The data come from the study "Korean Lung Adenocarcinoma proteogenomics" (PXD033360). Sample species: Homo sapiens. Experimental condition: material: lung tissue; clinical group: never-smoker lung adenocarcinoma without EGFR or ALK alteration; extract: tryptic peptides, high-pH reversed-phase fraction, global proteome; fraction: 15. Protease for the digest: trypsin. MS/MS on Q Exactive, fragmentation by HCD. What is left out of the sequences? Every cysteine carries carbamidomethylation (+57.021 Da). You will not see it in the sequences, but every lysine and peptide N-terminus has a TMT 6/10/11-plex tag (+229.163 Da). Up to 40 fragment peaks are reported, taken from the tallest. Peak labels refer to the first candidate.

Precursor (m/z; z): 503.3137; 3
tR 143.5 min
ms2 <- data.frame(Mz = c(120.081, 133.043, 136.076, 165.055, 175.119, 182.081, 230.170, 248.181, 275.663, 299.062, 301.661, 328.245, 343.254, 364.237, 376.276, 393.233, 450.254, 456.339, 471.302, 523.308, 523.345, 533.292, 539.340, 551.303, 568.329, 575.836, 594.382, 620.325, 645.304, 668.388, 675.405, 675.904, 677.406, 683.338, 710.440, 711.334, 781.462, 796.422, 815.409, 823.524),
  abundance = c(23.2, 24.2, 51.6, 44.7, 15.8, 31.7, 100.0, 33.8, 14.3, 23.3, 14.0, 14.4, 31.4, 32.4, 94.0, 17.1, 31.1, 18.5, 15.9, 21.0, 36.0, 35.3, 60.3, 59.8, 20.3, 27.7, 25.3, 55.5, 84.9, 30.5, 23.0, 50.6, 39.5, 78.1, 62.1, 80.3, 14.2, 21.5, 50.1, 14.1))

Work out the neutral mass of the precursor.
1506.919 Da [(m/z − 1.00728) × 3].

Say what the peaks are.
376.28: y1 +K
539.34: y2 +Y
668.39: y3 +E
781.46: y4 +L
343.25: b1 +L
456.34: b2 +L
364.24: b4++ +RD
710.44: b4-NH3
823.52: b5-NH3
136.08: imm Y
230.17: cleaved tag

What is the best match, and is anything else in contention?
* LLRDLEYK, probability 99%

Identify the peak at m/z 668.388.
At m/z 668.388 the ion is y3, which denotes the last 3 residues (EYK), charge 1+.

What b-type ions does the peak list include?
b1, b2 and b4.